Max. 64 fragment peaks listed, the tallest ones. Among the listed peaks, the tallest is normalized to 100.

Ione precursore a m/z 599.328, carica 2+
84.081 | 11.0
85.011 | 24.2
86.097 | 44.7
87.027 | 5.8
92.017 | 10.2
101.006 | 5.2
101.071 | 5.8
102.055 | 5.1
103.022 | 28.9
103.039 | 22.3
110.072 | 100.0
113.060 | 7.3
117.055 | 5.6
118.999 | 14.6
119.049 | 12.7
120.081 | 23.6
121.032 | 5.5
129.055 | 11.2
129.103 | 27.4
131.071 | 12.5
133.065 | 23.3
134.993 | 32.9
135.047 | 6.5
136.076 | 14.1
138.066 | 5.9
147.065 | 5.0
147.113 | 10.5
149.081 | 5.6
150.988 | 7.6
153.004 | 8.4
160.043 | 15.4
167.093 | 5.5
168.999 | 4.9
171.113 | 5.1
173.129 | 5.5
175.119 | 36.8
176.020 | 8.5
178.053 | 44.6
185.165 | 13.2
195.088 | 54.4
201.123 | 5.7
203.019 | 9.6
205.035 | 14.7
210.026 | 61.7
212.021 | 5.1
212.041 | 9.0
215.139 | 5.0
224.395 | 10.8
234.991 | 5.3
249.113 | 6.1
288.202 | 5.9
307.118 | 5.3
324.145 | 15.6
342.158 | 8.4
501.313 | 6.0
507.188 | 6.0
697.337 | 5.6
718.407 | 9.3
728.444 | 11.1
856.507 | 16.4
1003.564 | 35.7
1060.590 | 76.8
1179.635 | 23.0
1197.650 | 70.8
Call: HGFQNINVLR, 0.99
Modifications: none | Molecular formula: C53H84N18O14 | Share of listed intensity explained: 46% | Bond coverage: 7 of 9 | Order taken from the database: N5-I6, N7-V8
Peak labels: 110.072 = Imm-H, 1060.590 = y9, 1197.650 = precursor, 195.088 = b2, 86.097 = Imm-L/I, 175.119 = y1, 1003.564 = y8, 120.081 = Imm-F, 856.507 = y7, 324.145 = b3-H2O, 728.444 = y6, 342.158 = b3, 501.313 = y4, 288.202 = y2, 101.071 = Imm-Q, 697.337 = b6, 167.093 = a2

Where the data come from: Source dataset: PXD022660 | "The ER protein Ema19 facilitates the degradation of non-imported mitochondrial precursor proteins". The study's record names Chlamydomonas reinhardtii and Saccharomyces cerevisiae. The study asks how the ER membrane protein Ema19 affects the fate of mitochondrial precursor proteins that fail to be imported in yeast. Sample details: material: cell lysate; medium: full medium with 2% glucose; extract: GFP-Trap co-immunoprecipitation, on-bead tryptic digest. Enzymatic digestion was performed using trypsin. The data come from Q Exactive HF. Where isotope peaks gave a fragment's charge, it was converted to its singly charged m/z.